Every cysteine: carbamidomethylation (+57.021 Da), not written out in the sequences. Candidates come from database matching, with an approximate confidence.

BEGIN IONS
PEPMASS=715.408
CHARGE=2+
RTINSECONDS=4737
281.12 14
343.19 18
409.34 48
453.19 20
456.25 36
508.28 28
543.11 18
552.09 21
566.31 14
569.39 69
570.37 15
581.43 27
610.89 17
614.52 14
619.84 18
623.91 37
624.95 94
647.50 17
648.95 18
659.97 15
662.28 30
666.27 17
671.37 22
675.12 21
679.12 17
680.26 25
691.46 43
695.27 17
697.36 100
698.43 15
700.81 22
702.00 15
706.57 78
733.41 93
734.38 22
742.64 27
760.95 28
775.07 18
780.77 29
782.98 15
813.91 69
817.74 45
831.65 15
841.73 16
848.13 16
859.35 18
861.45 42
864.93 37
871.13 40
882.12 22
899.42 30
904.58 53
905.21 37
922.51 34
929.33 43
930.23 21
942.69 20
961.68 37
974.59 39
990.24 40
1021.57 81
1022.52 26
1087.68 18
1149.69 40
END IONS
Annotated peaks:
m/z 281.12: y2
m/z 343.19: b3
m/z 409.34: y3
m/z 456.25: b4
m/z 508.28: y4
m/z 569.39: b5
m/z 570.37: b5 13C
m/z 624.95: b12^2+
m/z 697.36: b6
m/z 698.43: b6 13C
m/z 706.57: prec-H2O^2+
m/z 733.41: y7
m/z 734.38: y7 13C
m/z 861.45: y8
m/z 922.51: b9
m/z 974.59: y9
m/z 1021.57: b10
m/z 1022.52: b10 13C
m/z 1087.68: y10
m/z 1149.69: b11
Candidate sequences: {"NVELIQPGAVKVY": "99%"}
PTMs: none
Cleavages seen: 8 of 12
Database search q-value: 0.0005
Organism: Homo sapiens
Observed mass: 1428.801 Da
Order not shown by the fragments: N1-E3, P7-A9

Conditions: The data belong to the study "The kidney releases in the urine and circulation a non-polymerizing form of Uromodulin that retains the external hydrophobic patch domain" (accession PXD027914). Sample source (organism): Homo sapiens. Experimental condition: method: Orbitrap Fusion Lumos, chymotrypsin digest, CID. The digestion used chymotrypsin. Fragmentation method: CID. Fragment m/z values are accurate only to about 0.5.